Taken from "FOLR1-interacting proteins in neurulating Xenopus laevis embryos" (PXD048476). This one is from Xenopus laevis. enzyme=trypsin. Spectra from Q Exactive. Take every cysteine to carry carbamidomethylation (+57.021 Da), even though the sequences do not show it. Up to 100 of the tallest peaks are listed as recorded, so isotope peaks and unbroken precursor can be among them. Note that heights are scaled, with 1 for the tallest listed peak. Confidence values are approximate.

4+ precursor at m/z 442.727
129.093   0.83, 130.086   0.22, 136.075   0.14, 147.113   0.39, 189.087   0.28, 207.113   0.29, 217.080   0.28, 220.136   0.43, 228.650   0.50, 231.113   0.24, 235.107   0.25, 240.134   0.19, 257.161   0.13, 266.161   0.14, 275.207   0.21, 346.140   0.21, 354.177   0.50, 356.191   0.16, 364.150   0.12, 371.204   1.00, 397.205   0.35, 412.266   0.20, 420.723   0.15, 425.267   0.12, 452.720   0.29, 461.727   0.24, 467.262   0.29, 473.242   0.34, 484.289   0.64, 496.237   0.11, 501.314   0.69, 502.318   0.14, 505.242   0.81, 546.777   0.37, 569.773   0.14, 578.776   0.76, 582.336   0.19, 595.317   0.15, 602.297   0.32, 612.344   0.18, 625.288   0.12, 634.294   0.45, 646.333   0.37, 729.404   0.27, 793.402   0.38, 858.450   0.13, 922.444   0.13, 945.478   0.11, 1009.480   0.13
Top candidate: KQNIQFSEFSM[Oxidation]HKK
Probability correct: 0.99
Alternative assignments: none found
Mods: oxidation on M11
Molecular formula: C78H122N22O23S
Theoretical neutral mass: 1766.8774 Da
Matched intensity: 76%
Cleavages seen: 11 of 13
Measured neutral mass: 1766.879 Da
Residues whose order the peaks leave open: K1-Q2, S10-M11
Matched peaks:
130.086,y1-NH3
147.113,y1
189.087,internal SE-CO
207.113,internal FS-CO
217.080,internal SE
235.107,internal FS
240.134,b2-NH3
257.161,b2
266.161,internal HK
275.207,y2
346.140,internal FSE-H2O
354.177,b3-NH3
356.191,internal QNI
364.150,internal FSE
371.204,b3
397.205,y6 2+
412.266,y3
452.720,y7-H2O 2+
461.727,y7 2+
467.262,b4-NH3
473.242,y8-CH4SO 2+
484.289,b4
496.237,y8-H2O 2+
505.242,y8 2+
546.777,y9-CH4SO 2+
569.773,y9-H2O 2+
578.776,y9 2+
582.336,y5-CH4SO
595.317,b5-NH3
612.344,b5
634.294,y10-NH3 2+
646.333,y5
729.404,y6-CH4SO
793.402,y6
858.450,y7-CH4SO
922.444,y7
945.478,y8-CH4SO
1009.480,y8